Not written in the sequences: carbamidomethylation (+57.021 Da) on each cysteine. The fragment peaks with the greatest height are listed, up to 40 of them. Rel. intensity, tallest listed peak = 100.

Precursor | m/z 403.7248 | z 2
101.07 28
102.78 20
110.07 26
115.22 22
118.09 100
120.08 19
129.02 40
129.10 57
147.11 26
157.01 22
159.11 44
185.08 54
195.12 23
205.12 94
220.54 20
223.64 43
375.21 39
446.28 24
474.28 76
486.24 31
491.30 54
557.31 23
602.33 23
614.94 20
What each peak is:
y1+ 118.09
y2+ 205.12
b4+ 474.28
b3+ 375.21
imm Q 101.07
a4+ 446.28
b5+ 602.33
Assignment: KVM(+15.99)VQSV, near certain
Mods: oxidation on M3 | Formula: C34H63N9O11S | Monoisotopic mass: 805.4368 Da | Share of listed intensity explained: 41% | Cleavages seen: 4 of 6 | Protein match: External NADH-ubiquinone oxidoreductase 2, mitochondrial (NDE2, Q07500) | Location: 182-188 | Observed mass: 805.435 Da | Order not shown by the fragments: K1-M3

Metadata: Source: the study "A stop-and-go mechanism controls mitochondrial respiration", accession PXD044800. Sample species: Saccharomyces cerevisiae. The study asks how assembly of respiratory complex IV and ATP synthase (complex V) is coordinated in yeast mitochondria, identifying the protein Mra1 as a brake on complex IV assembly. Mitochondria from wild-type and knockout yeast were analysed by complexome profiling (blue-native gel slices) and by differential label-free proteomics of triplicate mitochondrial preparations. Conditions of this sample: material: mitochondria. Digest: trypsin. Which instrument? Orbitrap Exploris 480.